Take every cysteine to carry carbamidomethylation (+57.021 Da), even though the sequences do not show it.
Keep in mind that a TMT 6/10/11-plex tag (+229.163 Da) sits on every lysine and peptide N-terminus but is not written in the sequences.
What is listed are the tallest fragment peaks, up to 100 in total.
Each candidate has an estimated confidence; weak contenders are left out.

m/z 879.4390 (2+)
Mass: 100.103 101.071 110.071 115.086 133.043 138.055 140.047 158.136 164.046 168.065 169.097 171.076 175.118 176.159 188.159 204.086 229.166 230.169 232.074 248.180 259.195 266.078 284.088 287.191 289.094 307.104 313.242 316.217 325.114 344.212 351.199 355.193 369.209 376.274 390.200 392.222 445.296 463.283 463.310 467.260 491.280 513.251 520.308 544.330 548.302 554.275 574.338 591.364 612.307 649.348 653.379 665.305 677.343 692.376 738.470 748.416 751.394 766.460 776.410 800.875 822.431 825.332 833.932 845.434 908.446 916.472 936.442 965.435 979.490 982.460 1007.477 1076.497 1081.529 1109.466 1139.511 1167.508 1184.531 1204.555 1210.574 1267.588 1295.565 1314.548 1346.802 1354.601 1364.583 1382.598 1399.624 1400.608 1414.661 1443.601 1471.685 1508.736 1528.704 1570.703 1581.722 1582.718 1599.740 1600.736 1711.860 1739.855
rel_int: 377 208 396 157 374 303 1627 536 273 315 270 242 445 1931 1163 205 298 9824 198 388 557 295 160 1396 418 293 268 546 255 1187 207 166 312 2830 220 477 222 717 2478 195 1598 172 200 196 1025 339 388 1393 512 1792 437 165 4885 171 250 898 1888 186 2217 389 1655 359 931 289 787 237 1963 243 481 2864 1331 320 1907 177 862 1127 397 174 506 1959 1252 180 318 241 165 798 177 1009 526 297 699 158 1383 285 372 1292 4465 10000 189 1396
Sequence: GGFGEVCACQSK - 99%
Modified residues: only the fixed ones | Calculated monoisotopic mass: 1756.8642 Da | Cleavages seen: 11 of 11 | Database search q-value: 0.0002 | Taxon: Nematostella vectensis
Peak labels: 230.169 whole tag | 677.343 b5 | 982.460 y6 | 376.274 y1 | 463.310 y2 | 776.410 b6 | 936.442 b7 | 1267.588 y9 | 1081.529 y7 | 751.394 y4 | 649.348 a5 | 822.431 y5 | 491.280 b3 | 287.191 b1 | 591.364 y3 | 1007.477 b8 | 1295.565 b10 | 344.212 b2 | 1167.508 b9 | 548.302 b4 | 748.416 a6 | 1139.511 a9 | 1382.598 b11 | 908.446 a7 | 463.283 a3 | 1471.685 y11 | 259.195 a1 | 316.217 a2 | 1414.661 y10 | 1210.574 y8 | 979.490 a8 | 289.094 int(CQ) | 574.338 y3-NH3 | 133.043 immonium C(cam) | 965.435 y6-NH3 | 1354.601 a11 | 445.296 y2-H2O | 101.071 immonium Q | 520.308 a4 | 232.074 int(CA) | 1364.583 b11-H2O

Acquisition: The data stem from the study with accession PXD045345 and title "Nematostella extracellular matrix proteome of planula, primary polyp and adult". Organism of origin: Nematostella vectensis. Recorded for this sample: material: decellularized mesoglea (extracellular matrix). The proteins were cleaved with trypsin. The measurements were made on Q Exactive.